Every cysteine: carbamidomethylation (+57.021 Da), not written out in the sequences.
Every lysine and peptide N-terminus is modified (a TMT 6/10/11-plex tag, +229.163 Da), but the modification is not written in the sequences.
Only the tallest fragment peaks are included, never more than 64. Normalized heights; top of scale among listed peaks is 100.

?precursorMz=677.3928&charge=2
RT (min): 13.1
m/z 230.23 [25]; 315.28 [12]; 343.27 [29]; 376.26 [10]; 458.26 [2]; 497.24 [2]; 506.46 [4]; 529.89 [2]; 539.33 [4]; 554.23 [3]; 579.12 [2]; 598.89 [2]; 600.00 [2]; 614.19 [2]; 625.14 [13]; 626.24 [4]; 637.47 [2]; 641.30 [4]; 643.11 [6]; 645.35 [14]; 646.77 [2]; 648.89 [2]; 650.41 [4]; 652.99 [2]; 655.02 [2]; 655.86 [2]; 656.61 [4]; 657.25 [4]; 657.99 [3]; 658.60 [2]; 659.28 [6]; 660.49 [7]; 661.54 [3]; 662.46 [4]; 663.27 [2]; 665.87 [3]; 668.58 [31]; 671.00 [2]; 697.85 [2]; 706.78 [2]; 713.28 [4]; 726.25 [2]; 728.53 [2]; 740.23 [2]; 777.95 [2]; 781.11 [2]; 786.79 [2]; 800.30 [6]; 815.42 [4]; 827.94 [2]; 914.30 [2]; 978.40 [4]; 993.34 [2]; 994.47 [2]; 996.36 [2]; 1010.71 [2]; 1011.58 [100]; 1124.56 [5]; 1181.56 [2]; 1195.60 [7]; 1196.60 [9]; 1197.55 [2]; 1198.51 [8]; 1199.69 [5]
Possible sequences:
  LPNSSSYK (confidence 99%)
PTMs: only the fixed ones | Chemical formula: C55[13C]8H102N12[15N]2O18 | Precursor error: +0.4 ppm | Intensity explained: 52% | Bond coverage: 5 of 7 | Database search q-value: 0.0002 | Precursor neutral mass: 1352.771 Da
Identified fragments: 376.26 (y1); 539.33 (y2); 713.28 (y4); 800.30 (y5); 1011.58 (y7); 506.46 (y7 2+); 343.27 (b1); 554.23 (b3); 641.30 (b4); 815.42 (b6); 978.40 (b7); 315.28 (a1); 668.58 (parent-H2O 2+)

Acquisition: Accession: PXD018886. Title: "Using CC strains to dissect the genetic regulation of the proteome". The sample material stems from Mus musculus. Conditions of this sample: material: liver; strain: Collaborative Cross inbred strains (mixed); mixed: 10 Collaborative Cross mice of both sexes plus pooled reference channel. Digestion was done with trypsin. The measurements used Orbitrap Fusion Lumos as the mass spectrometer and CID for fragmentation. Expect fragment mass errors of up to 0.5 m/z.